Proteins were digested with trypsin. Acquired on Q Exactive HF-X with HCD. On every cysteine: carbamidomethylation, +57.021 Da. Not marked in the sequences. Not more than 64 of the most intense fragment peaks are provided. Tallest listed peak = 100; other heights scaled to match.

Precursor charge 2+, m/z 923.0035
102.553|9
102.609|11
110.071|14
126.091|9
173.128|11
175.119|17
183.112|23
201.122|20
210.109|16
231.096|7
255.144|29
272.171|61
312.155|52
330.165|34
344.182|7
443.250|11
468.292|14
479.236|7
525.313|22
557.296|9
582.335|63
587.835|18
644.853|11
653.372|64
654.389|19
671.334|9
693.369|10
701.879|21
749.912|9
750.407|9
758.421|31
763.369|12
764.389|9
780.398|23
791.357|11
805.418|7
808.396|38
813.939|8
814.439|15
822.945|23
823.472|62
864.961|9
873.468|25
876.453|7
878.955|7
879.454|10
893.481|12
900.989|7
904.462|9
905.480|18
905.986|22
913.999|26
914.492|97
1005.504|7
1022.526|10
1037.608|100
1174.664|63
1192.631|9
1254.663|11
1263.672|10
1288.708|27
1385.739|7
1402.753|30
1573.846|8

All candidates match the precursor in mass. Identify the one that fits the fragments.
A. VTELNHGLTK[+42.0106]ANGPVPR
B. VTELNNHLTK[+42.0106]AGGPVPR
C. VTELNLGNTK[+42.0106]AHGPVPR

B. Ion matches (b and y): 16 for A, 26 for B and 16 for C.

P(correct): 99%
Ion assignments:
175.119 → y1+
272.171 → y2+
468.292 → y4+
525.313 → y5+
582.335 → y6+
653.372 → y7+
823.472 → y8+
1037.608 → y10+
1174.664 → y11+
587.835 → y11++
1288.708 → y12+
644.853 → y12++
1402.753 → y13+
701.879 → y13++
758.421 → y14++
822.945 → y15++
873.468 → y16++
201.122 → b2+
330.165 → b3+
443.250 → b4+
557.296 → b5+
671.334 → b6+
808.396 → b7+
1022.526 → b9+
1192.631 → b10+
1263.672 → b11+
255.144 → y2-NH3+
693.369 → y13-NH3++
749.912 → y14-NH3++
813.939 → y15-H2O++
864.961 → y16-NH3++
183.112 → b2-H2O+
312.155 → b3-H2O+
1005.504 → b9-NH3+
173.128 → a2+
780.398 → a7+
913.999 → prec-H2O++
914.492 → prec-NH3++
231.096 → internal TE
344.182 → internal TEL
479.236 → internal LNNH
110.071 → imm H
126.091 → imm K(ac)-NH3
750.407 → y14-NH3++ iso1